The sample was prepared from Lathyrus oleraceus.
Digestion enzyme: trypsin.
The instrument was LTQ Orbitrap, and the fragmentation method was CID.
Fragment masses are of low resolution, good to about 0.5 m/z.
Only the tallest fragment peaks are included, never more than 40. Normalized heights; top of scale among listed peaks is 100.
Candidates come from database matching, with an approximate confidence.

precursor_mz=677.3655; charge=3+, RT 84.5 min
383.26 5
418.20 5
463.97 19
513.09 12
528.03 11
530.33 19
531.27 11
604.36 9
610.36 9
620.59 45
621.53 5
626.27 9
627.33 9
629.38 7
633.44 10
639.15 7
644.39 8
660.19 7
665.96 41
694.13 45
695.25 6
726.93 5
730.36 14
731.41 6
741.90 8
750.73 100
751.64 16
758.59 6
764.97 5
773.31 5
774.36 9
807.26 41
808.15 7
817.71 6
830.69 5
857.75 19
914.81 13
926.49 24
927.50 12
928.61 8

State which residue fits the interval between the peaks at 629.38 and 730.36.
Spacing 100.98 -> threonine (T), residue mass 101.05.

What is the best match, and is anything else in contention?
DSNTLLFGQKPVTVFAHR
Estimated probability: 99%
Runners-up: none in contention

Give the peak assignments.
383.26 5 y3
418.20 5 b4
463.97 19 y8(2+)
513.09 12 unassigned
528.03 11 y9(2+)
530.33 19 y4
531.27 11 unassigned
604.36 9 unassigned
610.36 9 y16(3+)
620.59 45 y11(2+)
621.53 5 unassigned
626.27 9 b6-H2O
627.33 9 unassigned
629.38 7 y5
633.44 10 unassigned
639.15 7 unassigned
644.39 8 b6
660.19 7 unassigned
665.96 41 unassigned
694.13 45 y12(2+)
695.25 6 unassigned
726.93 5 unassigned
730.36 14 y6
731.41 6 y6+i
741.90 8 unassigned
750.73 100 y13(2+) or b14(2+)
751.64 16 unassigned
758.59 6 unassigned
764.97 5 unassigned
773.31 5 b7-H2O
774.36 9 b7-NH3
807.26 41 y14(2+)
808.15 7 unassigned
817.71 6 unassigned
830.69 5 unassigned
857.75 19 y15(2+)
914.81 13 y16(2+)
926.49 24 y8
927.50 12 y8+i
928.61 8 unassigned